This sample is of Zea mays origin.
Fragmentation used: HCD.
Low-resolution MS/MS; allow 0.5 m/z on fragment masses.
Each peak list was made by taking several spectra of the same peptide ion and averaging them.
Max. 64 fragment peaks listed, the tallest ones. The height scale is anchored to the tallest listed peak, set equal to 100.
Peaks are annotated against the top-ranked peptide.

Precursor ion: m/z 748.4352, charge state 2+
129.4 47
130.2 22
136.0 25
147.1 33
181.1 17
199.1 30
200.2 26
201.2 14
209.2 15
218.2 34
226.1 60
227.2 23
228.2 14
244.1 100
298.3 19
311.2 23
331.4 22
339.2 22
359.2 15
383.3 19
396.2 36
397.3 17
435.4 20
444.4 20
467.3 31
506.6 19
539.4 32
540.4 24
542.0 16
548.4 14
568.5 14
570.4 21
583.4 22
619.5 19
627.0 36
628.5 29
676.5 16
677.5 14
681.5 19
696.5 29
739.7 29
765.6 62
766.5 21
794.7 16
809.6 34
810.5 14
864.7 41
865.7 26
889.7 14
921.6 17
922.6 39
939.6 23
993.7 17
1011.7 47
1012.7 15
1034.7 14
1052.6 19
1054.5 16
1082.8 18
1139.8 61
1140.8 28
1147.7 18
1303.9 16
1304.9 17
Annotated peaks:
- y1 +K, 147.1
- y2 +A, 218.2
- y3 +L, 331.4
- y4 +L, 444.4
- y6 +AL, 628.5
- y7 +H, 765.6
- y7^2+, 383.3
- y8 +V, 864.7
- y9 +F, 1011.7
- y9^2+, 506.6
- y10 +A, 1082.8
- y10^2+, 542.0
- y11 +G, 1139.8
- y11^2+, 570.4
- y12^2+ +I, 627.0
- b2 +EN, 244.1
- b9, 939.6
- b10 +L, 1052.6
- b11^2+ +L, 583.4
- y5-18, 539.4
- y9-18, 993.7
- b2-18, 226.1
- b3-18, 339.2
- b4-18, 396.2
- b5-18, 467.3
- b9-18, 921.6
- b10-18, 1034.7
- b11-18, 1147.7
- p-18^2+, 739.7
- y7 M+1, 766.5
- y8 M+1, 865.7
- y9 M+1, 1012.7
- y11 M+1, 1140.8
Putative peptide: ENIGAFVHALLLAK
Probability: 0.99
Calculated monoisotopic mass: 1494.8558 Da